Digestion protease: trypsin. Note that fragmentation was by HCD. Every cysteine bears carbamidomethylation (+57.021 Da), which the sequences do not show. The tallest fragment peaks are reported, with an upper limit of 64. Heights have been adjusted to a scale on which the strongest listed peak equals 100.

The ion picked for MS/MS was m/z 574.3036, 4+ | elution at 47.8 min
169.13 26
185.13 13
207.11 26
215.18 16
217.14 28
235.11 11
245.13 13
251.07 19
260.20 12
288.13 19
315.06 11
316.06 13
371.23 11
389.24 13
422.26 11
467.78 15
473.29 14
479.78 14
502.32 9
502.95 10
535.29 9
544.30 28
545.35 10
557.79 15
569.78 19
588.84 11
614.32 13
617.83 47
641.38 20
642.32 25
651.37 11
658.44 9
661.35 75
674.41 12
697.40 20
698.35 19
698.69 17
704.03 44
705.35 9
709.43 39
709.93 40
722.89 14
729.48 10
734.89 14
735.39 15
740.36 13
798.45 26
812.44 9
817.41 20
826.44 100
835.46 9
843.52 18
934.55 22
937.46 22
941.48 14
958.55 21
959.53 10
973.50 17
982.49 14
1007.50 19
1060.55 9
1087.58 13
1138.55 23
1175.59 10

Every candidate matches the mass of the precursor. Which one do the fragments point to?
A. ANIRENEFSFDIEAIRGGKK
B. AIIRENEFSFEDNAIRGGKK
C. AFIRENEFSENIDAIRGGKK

B - AIIRENEFSFEDNAIRGGKK.

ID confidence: 99%
Ion assignments: 185.13 -> b2 | 422.26 -> y8²⁺ | 479.78 -> y9²⁺ | 535.29 -> y10-H2O²⁺ | 544.30 -> y10²⁺ | 545.35 -> y5 | 617.83 -> y11²⁺ | 658.44 -> y6 | 661.35 -> y12²⁺ | 697.40 -> b6 | 704.03 -> y18³⁺ | 729.48 -> y7 | 734.89 -> y13²⁺ | 735.39 -> y13²⁺ M+1 | 798.45 -> a7 | 826.44 -> b7 | 843.52 -> y8 | 958.55 -> y9 | 973.50 -> b8 | 1060.55 -> b9 | 1087.58 -> y10